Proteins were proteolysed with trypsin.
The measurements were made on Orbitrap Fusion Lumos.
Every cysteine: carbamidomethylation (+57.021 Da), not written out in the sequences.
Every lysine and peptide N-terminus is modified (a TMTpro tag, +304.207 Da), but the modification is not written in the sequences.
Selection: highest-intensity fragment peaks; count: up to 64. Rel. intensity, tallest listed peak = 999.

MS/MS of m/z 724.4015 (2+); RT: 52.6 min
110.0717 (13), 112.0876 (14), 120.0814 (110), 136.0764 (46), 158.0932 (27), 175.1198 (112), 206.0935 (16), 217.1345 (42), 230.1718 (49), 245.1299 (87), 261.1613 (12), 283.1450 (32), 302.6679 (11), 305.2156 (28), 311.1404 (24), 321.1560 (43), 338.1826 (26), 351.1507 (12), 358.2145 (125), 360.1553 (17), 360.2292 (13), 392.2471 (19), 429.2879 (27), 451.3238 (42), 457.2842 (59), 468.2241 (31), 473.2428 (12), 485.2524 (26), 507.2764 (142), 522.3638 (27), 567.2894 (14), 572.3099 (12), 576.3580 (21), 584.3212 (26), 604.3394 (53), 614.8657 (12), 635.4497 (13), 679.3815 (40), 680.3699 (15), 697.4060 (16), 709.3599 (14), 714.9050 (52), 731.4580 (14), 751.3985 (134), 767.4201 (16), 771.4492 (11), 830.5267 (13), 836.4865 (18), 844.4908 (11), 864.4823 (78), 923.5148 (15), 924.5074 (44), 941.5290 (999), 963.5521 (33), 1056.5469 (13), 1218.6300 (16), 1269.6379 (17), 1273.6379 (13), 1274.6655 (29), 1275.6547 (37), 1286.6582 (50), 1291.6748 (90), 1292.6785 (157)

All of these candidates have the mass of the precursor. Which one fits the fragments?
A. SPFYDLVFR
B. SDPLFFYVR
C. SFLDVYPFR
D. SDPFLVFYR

Chosen: D (SDPFLVFYR). The counts of b and y ions that match are 3 for A, 7 for B, 4 for C and 12 for D.

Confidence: near certain
Matched peaks: 175.1198 = y(1)+; 338.1826 = y(2)+; 485.2524 = y(3)+; 584.3212 = y(4)+; 697.4060 = y(5)+; 941.5290 = y(7)+; 1056.5469 = y(8)+; 392.2471 = b(1)+; 507.2764 = b(2)+; 751.3985 = b(4)+; 864.4823 = b(5)+; 963.5521 = b(6)+; 158.0932 = y(1)-NH3+; 321.1560 = y(2)-NH3+; 468.2241 = y(3)-NH3+; 567.2894 = y(4)-NH3+; 924.5074 = y(7)-NH3+; 836.4865 = a(5)+; 217.1345 = int PF-CO; 245.1299 = int PF; 261.1613 = int FL; 283.1450 = int FY-CO; 311.1404 = int FY; 358.2145 = int PFL; 360.1553 = int DPF; 360.2292 = int FLV; 457.2842 = int PFLV; 473.2428 = int DPFL; 767.4201 = int PFLVFY; 112.0876 = imm(R-NH3); 120.0814 = imm(F); 136.0764 = imm(Y); 305.2156 = intact tag